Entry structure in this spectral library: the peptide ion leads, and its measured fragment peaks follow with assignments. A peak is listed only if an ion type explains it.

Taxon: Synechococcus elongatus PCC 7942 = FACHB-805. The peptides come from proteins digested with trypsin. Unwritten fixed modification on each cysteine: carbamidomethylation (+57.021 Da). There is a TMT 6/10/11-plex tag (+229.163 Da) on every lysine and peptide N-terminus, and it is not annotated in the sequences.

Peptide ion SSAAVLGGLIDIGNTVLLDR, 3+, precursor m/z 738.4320
-----
1. 112.087 4 R-NH3 immonium
2. 143.118 9 int AV-CO
3. 158.093 7 y1-NH3
4. 171.113 12 int AV
5. 173.129 3 int TV-CO
6. 175.119 54 y1
7. 183.113 4 int TV-H2O
8. 185.165 4 int VL-CO
9. 199.181 5 int LI-CO
10. 201.124 12 int TV
11. 213.160 3 int VL
12. 216.098 4 int NT
13. 227.176 3 int LI
14. 228.135 16 int LGG
15. 229.119 10 int ID
16. 230.171 35 intact tag
17. 273.119 13 y2-NH3
18. 290.146 9 y2
19. 315.167 3 int NTV
20. 317.202 4 b1
21. 341.219 4 int AVLG
22. 342.202 4 int LID
23. 386.204 5 y3-NH3
24. 403.230 9 y3
25. 475.272 17 b3
26. 499.288 4 y4-NH3
27. 516.314 14 y4
28. 518.314 5 a4
29. 546.309 67 b4
30. 615.382 7 y5
31. 617.383 11 a5
32. 645.377 100 b5
33. 716.430 7 y6
34. 758.462 26 b6
35. 813.442 3 y7-NH3
36. 815.483 21 b7
37. 830.474 10 y7
38. 844.513 3 a8
39. 870.469 6 y8-NH3
40. 872.505 80 b8
41. 887.495 50 y8
42. 957.595 7 a9
43. 985.589 19 b9
44. 1000.579 26 y9
45. 1097.595 3 y10-H2O
46. 1098.581 5 y10-NH3
47. 1115.607 39 y10
48. 1213.700 9 b11
49. 1228.691 14 y11
50. 1455.816 3 y14
-----
Estimated probability: 0.99

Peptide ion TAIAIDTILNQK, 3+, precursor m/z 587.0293
-----
1. 157.134 5 int AI-CO
2. 185.129 6 int AI
3. 189.087 8 int DT-CO
4. 199.072 14 int DT-H2O
5. 201.123 2 int ID-CO
6. 217.082 10 int DT
7. 228.134 5 int LN
8. 229.119 14 int ID
9. 230.171 58 intact tag
10. 243.109 2 int NQ
11. 244.157 4 y2-NH3++
12. 300.156 11 int AID
13. 303.223 2 a1
14. 312.156 9 int IDT-H2O
15. 330.167 3 int IDT
16. 331.219 9 b1
17. 359.249 3 y1-NH3
18. 374.260 5 a2
19. 376.276 71 y1
20. 402.256 31 b2
21. 486.324 9 y2-H2O
22. 487.306 10 y2-NH3
23. 487.345 9 a3
24. 504.335 48 y2
25. 515.340 80 b3
26. 601.351 25 y3-NH3
27. 618.378 84 y3
28. 671.464 4 a5
29. 699.461 52 b5
30. 714.436 24 y4-NH3
31. 731.462 57 y4
32. 796.479 2 b6-H2O
33. 814.488 100 b6
34. 827.520 3 y5-NH3
35. 844.543 3 y5
36. 887.542 8 a7
37. 897.525 56 b7-H2O
38. 915.535 56 b7
39. 945.599 2 y6
40. 1000.625 2 a8
41. 1010.608 6 b8-H2O
42. 1028.617 5 b8
-----
Estimated probability: 0.99